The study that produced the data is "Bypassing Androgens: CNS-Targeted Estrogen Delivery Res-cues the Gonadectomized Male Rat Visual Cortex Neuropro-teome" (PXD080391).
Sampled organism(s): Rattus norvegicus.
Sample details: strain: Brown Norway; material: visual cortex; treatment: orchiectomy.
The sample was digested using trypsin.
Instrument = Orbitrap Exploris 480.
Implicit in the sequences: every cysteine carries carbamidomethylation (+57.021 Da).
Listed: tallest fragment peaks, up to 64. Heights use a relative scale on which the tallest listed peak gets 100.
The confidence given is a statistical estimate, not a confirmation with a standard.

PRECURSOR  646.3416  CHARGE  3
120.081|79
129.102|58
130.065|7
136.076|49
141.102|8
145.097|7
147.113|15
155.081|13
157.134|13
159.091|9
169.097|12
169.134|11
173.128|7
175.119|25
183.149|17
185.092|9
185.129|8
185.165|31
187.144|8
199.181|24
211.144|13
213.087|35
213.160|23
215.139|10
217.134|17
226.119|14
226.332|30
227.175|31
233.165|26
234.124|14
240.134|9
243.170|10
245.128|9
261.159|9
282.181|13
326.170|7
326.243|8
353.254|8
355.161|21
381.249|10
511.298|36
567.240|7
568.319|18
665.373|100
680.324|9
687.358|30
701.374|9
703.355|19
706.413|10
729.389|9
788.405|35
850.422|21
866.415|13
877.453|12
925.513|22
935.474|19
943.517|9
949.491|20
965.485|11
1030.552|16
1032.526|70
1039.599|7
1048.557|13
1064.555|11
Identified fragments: 175.119 y1, 511.298 y5, 568.319 y6, 665.373 y7, 877.453 y9, 169.097 b2, 282.181 b3, 381.249 b4, 706.413 b7, 141.102 a2, 353.254 a4
Suggested sequence: APLVPDIPAADPDPGPAAPR [fairly high, 90%]
Elemental formula: C87H137N23O27
Calculated mass: 1936.0054 Da
Cleavages seen: 9 of 19
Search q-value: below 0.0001
Protein's organism: Rattus norvegicus
Precursor neutral mass: 1936.003 Da
Stretches of unproven order: A1-P2, P5-I7, P8-D11, P12-D13, P16-P19